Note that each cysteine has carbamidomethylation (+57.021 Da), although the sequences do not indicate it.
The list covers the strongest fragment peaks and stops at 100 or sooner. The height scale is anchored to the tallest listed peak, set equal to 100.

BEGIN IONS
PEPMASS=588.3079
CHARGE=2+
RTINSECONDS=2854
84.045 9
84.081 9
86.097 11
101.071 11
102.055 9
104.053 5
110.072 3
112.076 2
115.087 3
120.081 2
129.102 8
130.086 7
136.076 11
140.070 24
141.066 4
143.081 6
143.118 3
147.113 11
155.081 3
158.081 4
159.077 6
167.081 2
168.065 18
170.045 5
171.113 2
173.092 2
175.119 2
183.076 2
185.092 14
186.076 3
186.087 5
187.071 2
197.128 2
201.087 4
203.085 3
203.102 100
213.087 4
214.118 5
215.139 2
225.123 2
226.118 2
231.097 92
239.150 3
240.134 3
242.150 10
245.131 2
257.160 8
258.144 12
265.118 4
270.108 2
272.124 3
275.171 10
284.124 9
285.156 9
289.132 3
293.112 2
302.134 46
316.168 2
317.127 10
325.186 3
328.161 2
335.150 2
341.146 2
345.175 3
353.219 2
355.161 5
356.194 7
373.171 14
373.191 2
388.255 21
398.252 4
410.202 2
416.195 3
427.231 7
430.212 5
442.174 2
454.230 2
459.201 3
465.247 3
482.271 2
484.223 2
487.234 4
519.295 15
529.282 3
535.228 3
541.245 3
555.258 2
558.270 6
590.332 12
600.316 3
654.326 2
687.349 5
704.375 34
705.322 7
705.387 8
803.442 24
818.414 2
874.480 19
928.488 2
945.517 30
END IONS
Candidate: TEAAVNAMLQK, 99%
Molecular formula: C49H86N14O17S
Error: -0.3 ppm
Share of listed intensity explained: 75%
Backbone bonds with an ion: 9 of 10
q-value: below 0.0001
Observed mass: 1174.601 Da
Order not fixed by the main ion series: T1-E2
Peak assignments:
- y1 +K, 147.113
- y2 +Q, 275.171
- y3 +L, 388.255
- y4 +M, 519.295
- y5 +A, 590.332
- y6 +N, 704.375
- y7 +V, 803.442
- y8 +A, 874.480
- y9 +A, 945.517
- b2 +TE, 231.097
- b3 +A, 302.134
- b4 +A, 373.171
- y1-H2O, 129.102
- y1-NH3, 130.086
- y2-H2O, 257.160
- y2-NH3, 258.144
- y6-NH3, 687.349
- y9-NH3, 928.488
- b2-H2O, 213.087
- b3-H2O, 284.124
- b4-H2O, 355.161
- b5-H2O, 454.230
- a2, 203.102
- a4, 345.175
- internal-AA-CO, 115.087
- internal-AA, 143.081
- internal-AV-CO, 143.118
- internal-AV, 171.113
- internal-EA-CO, 173.092
- internal-EA-H2O, 183.076
- internal-NA, 186.087
- internal-EA, 201.087
- internal-AM, 203.085
- internal-VN, 214.118
- internal-LQ, 242.150
- internal-ML, 245.131
- internal-EAA, 272.124
- internal-AVN, 285.156
- internal-AML, 316.168
- internal-NAM, 317.127
- internal-AAVN, 356.194
- internal-MLQ, 373.191
- internal-VNAM, 416.195
- internal-NAML, 430.212
- imm. E-H2O, 84.045
- imm. K-NH3, 84.081
- imm. L/I, 86.097
- imm. Q, 101.071
- imm. E, 102.055
- imm. M, 104.053

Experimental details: The sample under study is from Dicentrarchus labrax. The sample: material: liver; time: 85 days of feeding. Digested with trypsin. Recorded on Q Exactive.